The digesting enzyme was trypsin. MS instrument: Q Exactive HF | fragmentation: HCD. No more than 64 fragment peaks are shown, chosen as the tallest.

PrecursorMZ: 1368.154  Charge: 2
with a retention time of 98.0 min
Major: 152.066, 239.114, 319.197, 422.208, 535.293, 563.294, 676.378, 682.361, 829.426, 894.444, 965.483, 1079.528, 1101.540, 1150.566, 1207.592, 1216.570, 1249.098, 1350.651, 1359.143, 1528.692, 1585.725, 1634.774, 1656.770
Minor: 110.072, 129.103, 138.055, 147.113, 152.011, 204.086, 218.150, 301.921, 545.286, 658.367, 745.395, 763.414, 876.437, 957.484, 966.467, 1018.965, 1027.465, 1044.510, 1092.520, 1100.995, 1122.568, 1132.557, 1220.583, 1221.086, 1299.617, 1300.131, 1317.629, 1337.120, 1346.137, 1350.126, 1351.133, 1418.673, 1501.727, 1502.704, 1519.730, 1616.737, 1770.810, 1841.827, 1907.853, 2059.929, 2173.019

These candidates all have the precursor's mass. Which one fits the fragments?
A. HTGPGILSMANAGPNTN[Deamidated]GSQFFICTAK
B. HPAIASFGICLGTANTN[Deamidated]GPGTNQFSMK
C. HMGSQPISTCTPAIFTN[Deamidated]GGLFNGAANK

Chosen: A (HTGPGILSMANAGPNTN[Deamidated]GSQFFICTAK). Matched fragment ions of the b and y series: 36 for A, 3 for B and 2 for C.

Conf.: 0.99
Fragment matches:
mz,ion
110.072,imm(H)
129.103,y1-H2O
147.113,y1
218.150,y2
239.114,b2
319.197,y3
422.208,y4
535.293,y5
545.286,b6-H2O
563.294,b6
658.367,b7-H2O
676.378,b7
682.361,y6
745.395,b8-H2O
763.414,b8
829.426,y7
876.437,b9-H2O
894.444,b9
957.484,y8
965.483,b10
1018.965,b21-NH3++
1027.465,b21++
1044.510,y9
1079.528,b11
1100.995,b22++
1101.540,y10
1122.568,a12
1132.557,b12-H2O
1150.566,b12
1207.592,b13
1216.570,y11
1220.583,y24++
1221.086,y24++ M+1
1249.098,y25++
1299.617,y26++
1317.629,y12
1359.143,precursor-H2O++
1418.673,b15
1501.727,b16-H2O
1502.704,b16-NH3
1519.730,b16
1528.692,y14
1585.725,y15
1616.737,b17-H2O
1634.774,b17
1656.770,y16
1770.810,y17
1841.827,y18
2059.929,y20
2173.019,y21